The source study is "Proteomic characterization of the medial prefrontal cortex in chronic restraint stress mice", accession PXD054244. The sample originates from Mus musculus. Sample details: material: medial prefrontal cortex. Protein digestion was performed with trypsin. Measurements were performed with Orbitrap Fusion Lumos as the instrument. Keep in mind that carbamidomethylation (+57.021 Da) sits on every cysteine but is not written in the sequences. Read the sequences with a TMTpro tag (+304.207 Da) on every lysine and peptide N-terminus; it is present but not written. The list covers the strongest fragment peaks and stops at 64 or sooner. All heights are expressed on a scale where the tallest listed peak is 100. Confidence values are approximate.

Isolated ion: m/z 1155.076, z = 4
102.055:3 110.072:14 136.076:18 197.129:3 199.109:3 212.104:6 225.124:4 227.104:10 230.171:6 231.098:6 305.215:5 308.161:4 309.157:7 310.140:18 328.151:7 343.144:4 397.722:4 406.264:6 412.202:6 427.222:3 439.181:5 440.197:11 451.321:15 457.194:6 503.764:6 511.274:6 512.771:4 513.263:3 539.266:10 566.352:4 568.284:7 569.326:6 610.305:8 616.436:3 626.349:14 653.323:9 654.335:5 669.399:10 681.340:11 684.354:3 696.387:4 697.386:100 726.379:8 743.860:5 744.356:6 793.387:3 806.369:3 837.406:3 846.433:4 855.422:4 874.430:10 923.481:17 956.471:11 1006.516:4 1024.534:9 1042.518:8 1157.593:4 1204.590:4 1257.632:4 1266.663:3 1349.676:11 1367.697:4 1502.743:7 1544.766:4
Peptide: TYGAPETELTYPPNMVAAPLAEEEHVSSATSITECDK (confidence 0.90)
Mods: only the fixed ones
Organism: Mus musculus
Marked peaks: b4 (697.386), internal-PET-H2O (310.140), imm Y (136.076), b6 (923.481), y1 (451.321), b3 (626.349), imm H (110.072), y5 (956.471), internal-PPNM (440.197), internal-PE (227.104), internal-PPNMV (539.266), b7 (1024.534), internal-PPNMVA (610.305), y3 (726.379), internal-PET (328.151), y11 (1502.743), internal-PPN (309.157), b1 (406.264), internal-PETE (457.194), internal-ET (231.098), internal-PN (212.104), b2 (569.326), tag ion (305.215), y4 (855.422), internal-PNM (343.144), b10 (1367.697), b7-H2O (1006.516), y8 (1257.632), y2 (566.352), imm E (102.055), internal-PE-CO (199.109), b9 (1266.663), y4-H2O (837.406)